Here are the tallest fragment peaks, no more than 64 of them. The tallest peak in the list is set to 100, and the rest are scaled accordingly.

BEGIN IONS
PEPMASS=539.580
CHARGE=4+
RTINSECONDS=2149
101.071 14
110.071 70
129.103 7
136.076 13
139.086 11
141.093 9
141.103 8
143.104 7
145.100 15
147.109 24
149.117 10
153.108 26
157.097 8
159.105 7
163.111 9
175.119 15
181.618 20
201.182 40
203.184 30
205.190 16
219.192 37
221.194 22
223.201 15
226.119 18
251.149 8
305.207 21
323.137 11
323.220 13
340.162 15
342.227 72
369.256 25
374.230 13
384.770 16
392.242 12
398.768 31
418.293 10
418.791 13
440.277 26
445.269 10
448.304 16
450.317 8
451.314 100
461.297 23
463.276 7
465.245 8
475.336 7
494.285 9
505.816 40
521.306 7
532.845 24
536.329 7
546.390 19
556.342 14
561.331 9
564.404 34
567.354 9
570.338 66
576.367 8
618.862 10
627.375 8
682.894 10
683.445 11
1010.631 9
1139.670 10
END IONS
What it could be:
- LK[iTRAQ8plex]HLVDEPQNLIK[iTRAQ8plex] 0.99
Mods: an iTRAQ 8-plex tag on K2 and an iTRAQ 8-plex tag on K13
Molecular formula: C84[13C]14H167N25[15N]2O26
Matched intensity: 47%
Observed mass: 2154.291 Da
Interpreted peaks: imm(Q) = 101.071, imm(H) = 110.071, PQ internal = 226.119, HL internal = 251.149, PQN internal = 340.162, b3^2 = 342.227, b4^2 = 398.768, b5^2 = 448.304, y1 = 451.314, HLVD internal = 465.245, b6^2 = 505.816, b2 = 546.390, b7-H2O^2 = 561.331, y2 = 564.404, b7^2 = 570.338, b8^2 = 618.862, b9^2 = 682.894, b3 = 683.445, b6 = 1010.631, b7 = 1139.670

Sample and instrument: Sample: Capra hircus. Sample details: strain: Anhui white goat; material: ovary; itraq mix: prepubertal and pubertal ovaries. Digestion: trypsin. Measured on Q Exactive HF.